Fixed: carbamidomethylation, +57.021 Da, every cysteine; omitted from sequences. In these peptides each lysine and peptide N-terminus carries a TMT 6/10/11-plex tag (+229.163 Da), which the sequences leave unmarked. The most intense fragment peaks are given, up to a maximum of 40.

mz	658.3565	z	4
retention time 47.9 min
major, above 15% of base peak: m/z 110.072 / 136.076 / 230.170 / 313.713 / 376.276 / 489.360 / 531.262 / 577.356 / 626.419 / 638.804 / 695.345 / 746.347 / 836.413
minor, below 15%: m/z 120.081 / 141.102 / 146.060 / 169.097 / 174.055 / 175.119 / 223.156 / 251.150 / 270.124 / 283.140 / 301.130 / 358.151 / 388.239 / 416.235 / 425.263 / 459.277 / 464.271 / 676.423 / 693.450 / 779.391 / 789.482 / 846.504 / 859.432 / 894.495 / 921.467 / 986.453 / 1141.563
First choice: GEDPFRTEDLPANLGYHLK
P(correct): 99%
Modified residues: only the fixed ones | Elemental formula: C113[13C]8H186N28[15N]2O35 | Error: +2.4 ppm | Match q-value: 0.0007 | Source protein: AMP deaminase 1 (Ampd1, Q3V1D3) | Position in protein: 189-207 | Organism: Mus musculus | Measured neutral mass: 2629.397 Da
Labelled peaks:
110.072: Imm-H
120.081: Imm-F
136.076: Imm-Y
141.102: int(PA-CO)
169.097: int(PA)
223.156: int(HL-CO)
230.170: intact tag
251.150: int(HL)
283.140: int(PAN)
301.130: int(YH)
313.713: y3 2+
358.151: int(GYH)
376.276: y1
388.239: a2
416.235: b2
489.360: y2
531.262: b3
626.419: y3
638.804: b9 2+
695.345: b10 2+
746.347: int(PFRTED)
779.391: b12 2+
789.482: y4
836.413: b13 2+
846.504: y5
921.467: b15 2+

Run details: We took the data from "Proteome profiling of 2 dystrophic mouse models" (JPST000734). Derived from Mus musculus. Sample conditions: strain: C57BL/6 background; material: tibialis anterior muscle; health: mixed: healthy and Duchenne muscular dystrophy models; time: 16 weeks of age; multiplexed genotypes: wild type, mdx, mdx52 (3 mice each); fraction: IEF fraction 63. Cleavage enzyme: trypsin. The mass spectrometer used was Q Exactive, with HCD as the fragmentation method.